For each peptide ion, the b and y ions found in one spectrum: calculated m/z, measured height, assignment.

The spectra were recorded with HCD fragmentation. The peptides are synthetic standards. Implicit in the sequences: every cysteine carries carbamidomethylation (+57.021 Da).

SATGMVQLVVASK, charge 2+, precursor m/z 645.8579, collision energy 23
```
147.113	70 y1
159.076	210 b2
234.145	170 y2
260.124	210 b3
305.182	350 y3
317.146	60 b4
404.250	350 y4
422.269	40 y8²⁺
448.186	180 b5
487.789	40 y9²⁺
503.319	170 y5
516.299	40 y10²⁺
547.254	160 b6
566.823	999 y11²⁺
602.342	40 y12²⁺
616.403	200 y6
675.313	50 b7
744.461	629 y7
788.397	90 b8
843.530	749 y8
887.466	110 b9
974.570	230 y9
986.534	100 b10
1031.592	529 y10
1057.571	50 b11
1132.639	240 y11
```

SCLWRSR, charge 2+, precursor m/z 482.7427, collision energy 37
```
175.119	557 y1
248.070	999 b2
262.151	291 y2
302.669	51 y4²⁺
359.211	215 y5²⁺
361.154	164 b3
418.252	63 y3
439.227	253 y6²⁺
604.331	101 y4
703.334	114 b5
717.415	76 y5
790.366	76 b6
```

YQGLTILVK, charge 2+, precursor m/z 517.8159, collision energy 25
```
147.113	50 y1
246.181	30 y2
292.129	470 b2
349.151	50 b3
359.265	40 y3
436.284	70 y8²⁺
462.235	10 b4
472.349	20 y4
573.397	80 y5
686.481	40 y6
743.503	999 y7
871.561	70 y8
```

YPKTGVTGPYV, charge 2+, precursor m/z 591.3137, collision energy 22
```
261.123	200 b2
378.202	300 y3
389.218	100 b3
435.224	300 y4
451.243	400 b9²⁺
509.782	699 y10²⁺
532.774	999 b10²⁺
536.271	300 y5
646.356	300 b6
747.404	200 b7
804.425	400 b8
921.504	200 y9
1064.541	100 b10
```

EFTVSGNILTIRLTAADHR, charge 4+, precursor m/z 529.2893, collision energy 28
```
175.119	50 y1
277.118	60 b2
312.178	589 y2
378.166	30 b3
385.219	20 y10³⁺
422.914	50 y11³⁺
427.205	10 y3
470.260	50 y8²⁺
498.242	30 y4
517.630	20 y14³⁺
526.802	160 y9²⁺
546.641	60 y15³⁺
569.279	60 y5
577.325	999 y10²⁺
579.664	30 y16³⁺
633.867	989 y11²⁺
670.327	20 y6
690.410	190 y12²⁺
735.331	50 b7
747.431	70 y13²⁺
775.942	110 y14²⁺
783.411	20 y7
819.458	410 y15²⁺
844.473	20 b16²⁺
848.415	40 b8
```

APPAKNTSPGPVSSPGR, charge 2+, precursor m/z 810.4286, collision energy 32
```
169.097	300 b2
175.119	50 y1
266.150	120 b3
329.193	90 y3
337.187	110 b4
416.225	50 y4
465.282	80 b5
503.257	60 y5
579.325	30 b6
642.339	90 y13²⁺
677.857	30 y14²⁺
680.373	40 b7
699.378	40 y7
726.384	260 y15²⁺
756.400	40 y8
767.405	90 b8
774.910	999 y16²⁺
853.453	509 y9
940.485	250 y10
1041.532	210 y11
1155.575	460 y12
1283.670	140 y13
1354.707	120 y14
1451.760	579 y15
```

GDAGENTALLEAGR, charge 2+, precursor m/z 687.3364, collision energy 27
```
173.056	60 b2
175.119	50 y1
232.140	230 y2
244.093	190 b3
301.114	180 b4
303.178	440 y3
430.157	210 b5
432.220	699 y4
472.762	10 y9²⁺
537.283	20 y10²⁺
544.200	80 b6
545.304	839 y5
565.794	30 y11²⁺
601.312	100 y12²⁺
645.247	100 b7
658.388	879 y6
716.285	90 b8
729.425	939 y7
829.369	70 b9
830.473	629 y8
942.453	50 b10
944.516	999 y9
1071.495	30 b11
1073.559	210 y10
1130.580	300 y11
1142.532	20 b12
1201.617	50 y12
```

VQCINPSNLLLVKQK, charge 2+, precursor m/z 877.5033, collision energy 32
```
147.113	40 y1
228.134	579 b2
275.171	140 y2
388.165	979 b3
403.266	350 y3
501.249	70 b4
502.335	200 y4
570.361	60 y10²⁺
615.292	80 b5
615.419	180 y5
627.382	50 y11²⁺
683.924	10 y12²⁺
728.503	120 y6
763.940	180 y13²⁺
799.377	20 b7
827.969	40 y14²⁺
841.587	60 y7
955.630	70 y8
1026.504	40 b9
1042.662	90 y9
1139.715	999 y10
1252.672	20 b11
1253.758	519 y11
1366.842	180 y12
1526.872	170 y13
```

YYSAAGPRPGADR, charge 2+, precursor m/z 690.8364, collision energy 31
```
175.119	999 y1
327.134	190 b2
384.709	40 y7²⁺
413.220	70 y8²⁺
414.166	110 b3
418.204	10 y4
448.738	60 y9²⁺
484.257	50 y10²⁺
485.203	40 b4
515.257	250 y5
527.773	110 y11²⁺
556.240	30 b5
609.305	60 y12²⁺
866.416	140 b8
967.507	20 y10
1020.490	20 b10
1054.539	20 y11
1206.554	609 b12
```

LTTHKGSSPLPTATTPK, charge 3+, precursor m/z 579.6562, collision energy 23
```
215.139	82 b2
244.166	47 y2
358.203	658 y7²⁺
406.717	47 b8²⁺
455.243	129 b9²⁺
463.271	82 y9²⁺
511.785	835 b10²⁺
517.298	35 y5
560.311	35 b11²⁺
618.346	59 y6
642.862	12 y13²⁺
711.391	59 y14²⁺
715.398	999 y7
761.915	212 y15²⁺
812.426	118 b8
828.483	12 y8
909.479	12 b9
925.535	35 y9
1022.563	247 b10
```

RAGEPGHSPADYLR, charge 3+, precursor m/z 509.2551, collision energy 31
```
175.119	200 y1
256.135	10 b5²⁺
288.203	10 y2
353.175	589 b7²⁺
367.695	240 y6²⁺
396.691	529 b8²⁺
411.211	40 y7²⁺
414.210	300 b4
445.217	20 b9²⁺
451.266	250 y3
479.741	40 y8²⁺
511.262	20 b5
538.249	90 b11²⁺
556.778	70 y10²⁺
566.293	90 y4
568.284	729 b6
619.781	20 b12²⁺
637.330	170 y5
676.323	20 b13²⁺
705.343	100 b7
734.383	999 y6
792.375	90 b8
821.415	430 y7
```

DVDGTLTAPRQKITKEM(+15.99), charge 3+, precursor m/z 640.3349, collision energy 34
```
166.053	70 y1
215.103	390 b2
295.096	70 y2
330.130	100 b3
387.151	20 b4
423.191	90 y3
488.199	20 b5
524.238	130 y4
573.819	150 y9²⁺
609.337	170 y10²⁺
637.323	40 y5
659.861	440 y11²⁺
716.403	340 y12²⁺
766.927	160 y13²⁺
795.438	410 y14²⁺
812.954	40 b15²⁺
852.951	999 y15²⁺
1146.630	40 y9
1217.667	20 y10
```

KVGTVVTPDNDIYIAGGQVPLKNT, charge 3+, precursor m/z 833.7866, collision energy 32
```
120.066	40 y1
228.171	30 b2
234.108	100 y2
285.192	10 b3
362.203	370 y3
386.240	50 b4
475.287	40 y4
485.308	100 b5
506.277	10 b10²⁺
563.791	260 b11²⁺
572.340	999 y5
584.377	260 b6
620.333	110 b12²⁺
671.409	80 y6
685.424	330 b7
701.864	70 b13²⁺
744.906	10 y14²⁺
758.406	30 b14²⁺
793.925	20 b15²⁺
799.467	10 y7
856.489	40 y8
897.504	50 b9
913.510	210 y9
984.547	170 y10
1011.547	20 b10
1097.631	60 y11
1126.574	290 b11
1239.658	170 b12
1260.695	40 y12
1402.721	40 b13
```